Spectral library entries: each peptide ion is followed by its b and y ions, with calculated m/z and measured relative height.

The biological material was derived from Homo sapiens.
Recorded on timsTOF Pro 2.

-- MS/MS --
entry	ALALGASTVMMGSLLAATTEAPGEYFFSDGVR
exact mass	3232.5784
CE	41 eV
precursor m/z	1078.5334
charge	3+
# m/z,intensidad [%],asignación
369.250,9,b4
560.259,55,y9++
637.296,100,y11++
685.388,46,b8
827.405,84,y7
915.497,51,b10
990.468,99,y8
1046.537,53,b11
1273.585,51,y11
1416.759,9,b15

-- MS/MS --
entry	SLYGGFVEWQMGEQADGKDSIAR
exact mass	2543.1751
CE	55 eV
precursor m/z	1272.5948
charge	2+
# m/z,intensidad [%],asignación
446.272,63,y4
625.298,60,b6
724.366,12,b7
746.416,100,y7
853.409,45,b8
932.480,32,y9
1039.488,20,b9
1060.538,21,y10
1167.547,47,b10

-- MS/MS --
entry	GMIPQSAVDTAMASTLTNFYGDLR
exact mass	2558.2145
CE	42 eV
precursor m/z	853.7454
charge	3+
# m/z,intensidad [%],asignación
288.203,58,y2
302.153,31,b3
399.206,33,b4
403.230,44,y3
460.251,59,y4
527.265,34,b5
623.315,72,y5
643.822,49,y11++
685.334,33,b7
744.861,54,y13++
770.383,53,y6
780.380,100,y14++
784.402,26,b8
884.426,33,y7
973.470,40,y18++
985.474,51,y8
1000.477,25,b10
1071.514,15,b11
1098.558,58,y9
1129.542,47,y21++
1199.605,23,y10
1286.638,18,y11
1357.675,20,y12
1461.671,37,b15

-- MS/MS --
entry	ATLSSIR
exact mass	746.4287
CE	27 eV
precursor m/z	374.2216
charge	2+
# m/z,intensidad [%],asignación
288.203,9,y2
375.235,7,y3
462.267,100,y4
575.351,39,y5
676.399,12,y6

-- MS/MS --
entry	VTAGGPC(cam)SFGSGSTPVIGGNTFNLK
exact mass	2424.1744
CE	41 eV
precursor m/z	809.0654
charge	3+
# m/z,intensidad [%],asignación
260.197,60,y2
272.160,100,b3
329.182,42,b4
483.256,27,b6
580.327,61,y11++
622.356,42,y5
630.851,12,y12++
643.287,38,b7
736.399,44,y6
793.420,23,y7
848.439,32,y17++
850.442,30,y8
934.409,26,b10
963.526,36,y9
1062.594,42,y10
1113.036,29,y23++
1159.647,13,y11
1266.542,41,b14